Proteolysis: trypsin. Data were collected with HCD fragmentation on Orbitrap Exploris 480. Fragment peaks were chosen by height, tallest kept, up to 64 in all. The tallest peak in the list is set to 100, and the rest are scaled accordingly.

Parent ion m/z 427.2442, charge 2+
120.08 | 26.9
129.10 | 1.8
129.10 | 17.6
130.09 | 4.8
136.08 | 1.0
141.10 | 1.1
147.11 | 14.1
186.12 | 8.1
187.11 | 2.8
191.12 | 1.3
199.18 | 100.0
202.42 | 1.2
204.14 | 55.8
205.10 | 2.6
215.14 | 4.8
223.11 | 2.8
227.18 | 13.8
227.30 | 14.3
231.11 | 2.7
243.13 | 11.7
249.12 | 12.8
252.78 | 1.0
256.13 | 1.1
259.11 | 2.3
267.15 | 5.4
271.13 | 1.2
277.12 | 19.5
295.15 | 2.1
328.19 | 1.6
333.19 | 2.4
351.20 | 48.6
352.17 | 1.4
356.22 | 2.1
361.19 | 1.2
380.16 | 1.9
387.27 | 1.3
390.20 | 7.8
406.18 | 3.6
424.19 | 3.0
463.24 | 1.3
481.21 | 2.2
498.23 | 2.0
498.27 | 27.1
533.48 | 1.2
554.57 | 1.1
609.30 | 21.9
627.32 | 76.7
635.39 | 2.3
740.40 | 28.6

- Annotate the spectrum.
  y1 147.11 | y2 204.14 | y3 351.20 | y4 498.27 | y5 627.32 | y6 740.40 | b2 227.18 | b3 356.22 | y1-H2O 129.10 | y1-NH3 130.09 | y2-H2O 186.12 | y2-NH3 187.11 | y3-H2O 333.19 | y5-H2O 609.30 | a2 199.18 | int(FG) 205.10 | int(IE-CO) 215.14 | int(IE) 243.13 | int(EF-CO) 249.12 | int(EF-H2O) 259.11 | int(FF-CO) 267.15 | int(EF) 277.12 | int(FF) 295.15 | int(FFG) 352.17 | int(IEF) 390.20 | int(EFF-H2O) 406.18 | int(EFF) 424.19 | int(EFFG) 481.21 | Imm-F 120.08

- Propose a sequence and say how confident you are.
  LIEFFGK
Estimated probability: 99%
Not ruled out: n/a

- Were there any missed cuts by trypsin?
  Zero missed sites.